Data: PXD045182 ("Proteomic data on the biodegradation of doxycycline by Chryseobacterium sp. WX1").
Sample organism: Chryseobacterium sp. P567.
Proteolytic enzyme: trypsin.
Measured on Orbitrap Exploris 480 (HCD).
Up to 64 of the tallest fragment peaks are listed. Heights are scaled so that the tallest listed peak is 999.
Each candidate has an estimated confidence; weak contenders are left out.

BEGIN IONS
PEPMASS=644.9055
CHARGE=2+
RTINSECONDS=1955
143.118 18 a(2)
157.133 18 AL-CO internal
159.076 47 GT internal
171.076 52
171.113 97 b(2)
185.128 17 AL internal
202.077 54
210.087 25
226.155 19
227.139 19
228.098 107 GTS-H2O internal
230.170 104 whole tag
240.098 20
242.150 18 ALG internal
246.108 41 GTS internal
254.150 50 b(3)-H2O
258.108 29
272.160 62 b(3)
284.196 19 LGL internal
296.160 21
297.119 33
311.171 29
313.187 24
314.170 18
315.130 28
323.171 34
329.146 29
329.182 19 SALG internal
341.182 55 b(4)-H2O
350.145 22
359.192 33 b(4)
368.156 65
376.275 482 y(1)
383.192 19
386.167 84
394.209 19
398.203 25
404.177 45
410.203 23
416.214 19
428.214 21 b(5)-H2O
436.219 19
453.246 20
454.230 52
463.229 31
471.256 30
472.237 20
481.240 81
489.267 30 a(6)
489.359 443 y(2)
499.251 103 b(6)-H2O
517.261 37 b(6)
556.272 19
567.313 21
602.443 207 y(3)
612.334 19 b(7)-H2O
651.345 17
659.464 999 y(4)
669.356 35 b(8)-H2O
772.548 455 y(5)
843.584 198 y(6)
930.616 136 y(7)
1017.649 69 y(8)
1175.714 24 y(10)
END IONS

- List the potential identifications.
  IGTSSALGLIK(+229.16)
ID confidence: 99%

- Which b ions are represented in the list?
  b2, b3, b4 and b6.